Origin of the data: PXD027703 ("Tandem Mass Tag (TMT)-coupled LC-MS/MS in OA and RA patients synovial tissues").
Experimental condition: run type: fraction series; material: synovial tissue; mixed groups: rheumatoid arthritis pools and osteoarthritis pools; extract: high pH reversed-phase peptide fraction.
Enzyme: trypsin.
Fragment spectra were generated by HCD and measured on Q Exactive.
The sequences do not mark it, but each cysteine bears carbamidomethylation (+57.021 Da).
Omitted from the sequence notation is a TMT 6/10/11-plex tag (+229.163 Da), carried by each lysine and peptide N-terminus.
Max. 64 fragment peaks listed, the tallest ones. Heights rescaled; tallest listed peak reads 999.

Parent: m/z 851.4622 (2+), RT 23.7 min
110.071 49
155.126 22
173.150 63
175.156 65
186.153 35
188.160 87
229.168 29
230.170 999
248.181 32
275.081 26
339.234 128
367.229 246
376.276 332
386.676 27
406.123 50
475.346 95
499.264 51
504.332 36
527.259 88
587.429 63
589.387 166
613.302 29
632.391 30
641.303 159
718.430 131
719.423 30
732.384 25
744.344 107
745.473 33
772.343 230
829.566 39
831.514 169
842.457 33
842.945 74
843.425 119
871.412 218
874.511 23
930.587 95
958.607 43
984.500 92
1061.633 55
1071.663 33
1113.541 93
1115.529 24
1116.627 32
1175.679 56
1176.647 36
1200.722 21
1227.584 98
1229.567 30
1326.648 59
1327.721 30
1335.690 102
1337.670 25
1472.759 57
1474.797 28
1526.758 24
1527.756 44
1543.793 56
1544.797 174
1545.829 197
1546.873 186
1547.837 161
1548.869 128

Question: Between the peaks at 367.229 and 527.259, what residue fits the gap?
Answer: Gap: 160.030 | Match: cysteine (C) with carbamidomethylation | Residue mass: 160.031

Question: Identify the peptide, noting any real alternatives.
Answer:
1. HCNMVLENVK: 99%

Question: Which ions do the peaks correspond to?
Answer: 110.07 (H immonium); 230.17 (cleaved tag); 275.08 (internal CN); 339.23 (a1); 367.23 (b1); 376.28 (y1); 406.12 (internal CNM); 475.35 (y2); 499.26 (a2); 527.26 (b2); 589.39 (y3); 613.30 (a3); 641.30 (b3); 718.43 (y4); 744.34 (a4); 772.34 (b4); 831.51 (y5); 842.46 (precursor-H2O++); 842.95 (precursor-NH3++); 871.41 (b5); 930.59 (y6); 984.50 (b6); 1061.63 (y7); 1113.54 (b7); 1227.58 (b8); 1326.65 (b9); 1335.69 (y9)

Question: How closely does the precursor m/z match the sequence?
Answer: Since the calculated m/z is 851.4627, the error works out to -0.5 ppm.

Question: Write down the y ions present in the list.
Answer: y1, y2, y3, y4, y5, y6, y7 and y9.

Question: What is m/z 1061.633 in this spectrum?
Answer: The peak at m/z 1061.633 comes from y7, that is, the last 7 residues (MVLENVK), charge 1+.

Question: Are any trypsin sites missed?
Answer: No site was missed.